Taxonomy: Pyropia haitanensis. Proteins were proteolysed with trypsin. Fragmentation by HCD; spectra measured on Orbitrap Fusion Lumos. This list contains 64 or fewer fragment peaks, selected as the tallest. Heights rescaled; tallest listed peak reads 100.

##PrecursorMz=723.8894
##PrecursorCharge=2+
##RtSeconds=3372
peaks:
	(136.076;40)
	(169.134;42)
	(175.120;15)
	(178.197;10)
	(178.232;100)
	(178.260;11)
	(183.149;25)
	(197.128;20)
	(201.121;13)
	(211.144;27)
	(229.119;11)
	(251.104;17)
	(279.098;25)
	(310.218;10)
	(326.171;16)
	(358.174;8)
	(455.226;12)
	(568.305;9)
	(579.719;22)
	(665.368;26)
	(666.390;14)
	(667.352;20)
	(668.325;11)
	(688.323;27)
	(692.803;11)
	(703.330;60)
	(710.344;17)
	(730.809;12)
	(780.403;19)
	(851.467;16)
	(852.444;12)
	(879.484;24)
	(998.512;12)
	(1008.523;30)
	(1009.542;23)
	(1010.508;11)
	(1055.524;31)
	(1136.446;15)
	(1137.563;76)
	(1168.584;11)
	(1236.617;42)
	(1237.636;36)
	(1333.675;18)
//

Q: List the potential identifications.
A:
  LPVEEVDFLVMR - 0.99

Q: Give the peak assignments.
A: 175.120 is y1, 183.149 is a2, 211.144 is b2, 310.218 is b3, 326.171 is int. PVE, 568.305 is b5, 665.368 is y5, 667.352 is y11 2+, 780.403 is y6, 879.484 is y7, 1008.523 is y8, 1137.563 is y9, 1236.617 is y10, 1333.675 is y11

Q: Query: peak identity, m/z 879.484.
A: That peak, m/z 879.484, is y7: the last 7 residues (VDFLVMR), charge 1+.

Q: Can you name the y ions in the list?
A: y1, y5, y6, y7, y8, y9, y10 and y11.

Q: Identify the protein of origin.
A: Uncharacterized protein (I4F81_010459, A0ACC3CCR1, Pyropia yezoensis), residues 319 to 330.